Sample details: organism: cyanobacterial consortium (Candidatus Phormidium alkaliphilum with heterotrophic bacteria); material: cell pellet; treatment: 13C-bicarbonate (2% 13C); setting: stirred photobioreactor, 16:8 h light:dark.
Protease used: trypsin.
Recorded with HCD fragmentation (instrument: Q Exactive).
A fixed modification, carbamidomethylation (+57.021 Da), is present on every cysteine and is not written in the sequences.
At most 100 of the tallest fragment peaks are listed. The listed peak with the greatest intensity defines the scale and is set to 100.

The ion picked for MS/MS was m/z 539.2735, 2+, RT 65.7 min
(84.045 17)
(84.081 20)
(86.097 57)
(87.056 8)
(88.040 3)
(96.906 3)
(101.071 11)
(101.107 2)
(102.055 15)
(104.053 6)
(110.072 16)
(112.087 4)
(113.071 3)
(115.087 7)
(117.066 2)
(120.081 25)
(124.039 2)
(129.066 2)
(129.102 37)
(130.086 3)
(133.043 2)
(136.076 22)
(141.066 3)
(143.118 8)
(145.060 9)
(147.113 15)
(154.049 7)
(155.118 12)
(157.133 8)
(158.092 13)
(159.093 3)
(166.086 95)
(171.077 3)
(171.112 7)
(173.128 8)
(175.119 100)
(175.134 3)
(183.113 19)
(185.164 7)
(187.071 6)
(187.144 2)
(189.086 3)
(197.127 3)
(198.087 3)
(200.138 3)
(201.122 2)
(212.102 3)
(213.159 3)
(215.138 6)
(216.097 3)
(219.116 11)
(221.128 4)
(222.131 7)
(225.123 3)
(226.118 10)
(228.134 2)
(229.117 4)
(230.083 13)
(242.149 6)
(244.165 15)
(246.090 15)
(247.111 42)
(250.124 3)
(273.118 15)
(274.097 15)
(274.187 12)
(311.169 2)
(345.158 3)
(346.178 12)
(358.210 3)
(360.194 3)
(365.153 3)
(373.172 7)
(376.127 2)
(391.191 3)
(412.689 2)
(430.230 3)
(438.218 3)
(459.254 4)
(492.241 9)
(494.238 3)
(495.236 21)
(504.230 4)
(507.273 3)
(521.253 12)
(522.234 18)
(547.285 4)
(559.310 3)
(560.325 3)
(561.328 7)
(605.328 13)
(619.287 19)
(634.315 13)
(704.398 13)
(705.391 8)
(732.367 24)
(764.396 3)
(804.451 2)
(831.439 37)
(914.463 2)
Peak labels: 147.11: y1, 244.17: y2, 358.21: y3, 459.25: y4, 732.37: y6, 831.44: y7, 247.11: b2, 346.18: b3, 619.29: b5, 129.10: y1-H2O, 130.09: y1-NH3, 221.13: y4-H2O^2, 183.11: b2-CH4SO, 219.12: a2, 507.27: precursor-CH4SO^2, 360.19: internal-M(ox)VI, 376.13: internal-CTN, 84.08: imm(K-NH3), 86.10: imm(L/I), 87.06: imm(N), 101.11: imm(K), 104.05: imm(M), 133.04: imm(C(cam))
Interpretation: VM(ox)VICTNPK
Posterior probability: 99%
Other contenders: n/a
Mods: oxidation on M2 | Matched intensity: 33% | Cleavages seen: 6 of 8 | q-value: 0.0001 | Residues the ladder does not order: V1-M2, I4-C5